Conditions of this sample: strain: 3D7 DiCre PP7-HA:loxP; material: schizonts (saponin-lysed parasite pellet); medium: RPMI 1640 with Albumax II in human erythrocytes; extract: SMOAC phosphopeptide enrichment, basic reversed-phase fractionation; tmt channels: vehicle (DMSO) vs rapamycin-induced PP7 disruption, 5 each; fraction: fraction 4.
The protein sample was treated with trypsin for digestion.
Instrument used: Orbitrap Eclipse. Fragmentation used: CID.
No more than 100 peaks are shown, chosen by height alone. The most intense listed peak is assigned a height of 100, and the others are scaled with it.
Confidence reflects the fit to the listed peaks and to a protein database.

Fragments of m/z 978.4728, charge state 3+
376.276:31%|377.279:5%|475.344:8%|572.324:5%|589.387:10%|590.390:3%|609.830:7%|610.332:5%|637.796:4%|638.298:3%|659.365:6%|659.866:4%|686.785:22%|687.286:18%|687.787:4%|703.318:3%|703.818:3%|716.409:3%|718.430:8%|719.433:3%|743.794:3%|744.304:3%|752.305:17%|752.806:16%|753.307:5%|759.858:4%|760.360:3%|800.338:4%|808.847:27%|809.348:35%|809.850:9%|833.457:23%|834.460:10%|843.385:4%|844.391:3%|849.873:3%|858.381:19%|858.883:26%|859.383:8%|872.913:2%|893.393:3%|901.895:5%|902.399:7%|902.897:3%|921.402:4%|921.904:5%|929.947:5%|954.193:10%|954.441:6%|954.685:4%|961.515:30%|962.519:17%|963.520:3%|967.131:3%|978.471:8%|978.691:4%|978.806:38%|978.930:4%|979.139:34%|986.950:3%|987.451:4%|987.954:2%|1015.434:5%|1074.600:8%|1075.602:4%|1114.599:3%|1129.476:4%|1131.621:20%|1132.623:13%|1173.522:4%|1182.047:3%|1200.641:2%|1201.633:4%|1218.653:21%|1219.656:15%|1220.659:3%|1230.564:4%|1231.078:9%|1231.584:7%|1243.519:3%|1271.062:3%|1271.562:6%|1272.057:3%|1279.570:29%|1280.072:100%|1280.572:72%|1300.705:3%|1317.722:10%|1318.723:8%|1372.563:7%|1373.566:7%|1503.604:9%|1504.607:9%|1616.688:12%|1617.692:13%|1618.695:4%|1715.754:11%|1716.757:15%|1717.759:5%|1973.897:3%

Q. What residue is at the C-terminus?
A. K = lysine.

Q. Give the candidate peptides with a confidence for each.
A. [+229.1629]-NEVS[+79.9663]FENNEMIVSGIQDENVK[+229.1629], secure

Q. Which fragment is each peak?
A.
| m/z | ion |
|---|---|
| 376.28 | y1 |
| 961.52 | y6 |
| 833.46 | y5 |
| 1218.65 | y9 |
| 1131.62 | y8 |
| 962.52 | y6 isotope |
| 1219.66 | y9 isotope |
| 1716.76 | b12 isotope |
| 1132.62 | y8 isotope |
| 1617.69 | b11 isotope |
| 1616.69 | b11 |
| 1715.75 | b12 |
| 589.39 | y3 |
| 834.46 | y5 isotope |
| 1317.72 | y10 |
| 1503.60 | b10 |
| 1231.08 | y19++ |
| 1504.61 | b10 isotope |
| 1318.72 | y10 isotope |
| 978.47 | prec+++ |
| 475.34 | y2 |
| 718.43 | y4 |
| 1074.60 | y7 |
| 1372.56 | b9 |
| 609.83 | y9++ |
| 1373.57 | b9 isotope |
| 1231.58 | y19++ isotope |
| 659.37 | y10++ |
| 572.32 | b3 |
| 1717.76 | b12 2nd isotope |
| 377.28 | y1 isotope |
| 1015.43 | b6 |
| 610.33 | y9++ isotope |
| 1129.48 | b7 |
| 1618.70 | b11 2nd isotope |
| 1201.63 | y9-NH3 |
| 659.87 | y10++ isotope |
| 1075.60 | y7 isotope |
| 1220.66 | y9 2nd isotope |
| 719.43 | y4 isotope |
| 1243.52 | b8 |
| 1114.60 | y8-NH3 |
| 963.52 | y6 2nd isotope |
| 1300.71 | y10-NH3 |
| 590.39 | y3 isotope |
| 1200.64 | y9-H2O |

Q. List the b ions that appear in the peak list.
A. b3, b6, b7, b8, b9, b10, b11 and b12.

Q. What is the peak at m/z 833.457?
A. The peak at m/z 833.457 belongs to y5, i.e. the last 5 residues (DENVK), charge 1+.

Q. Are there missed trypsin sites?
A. Zero.

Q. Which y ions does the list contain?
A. y1, y2, y3, y4, y5, y6, y7, y8, y9, y10 and y19.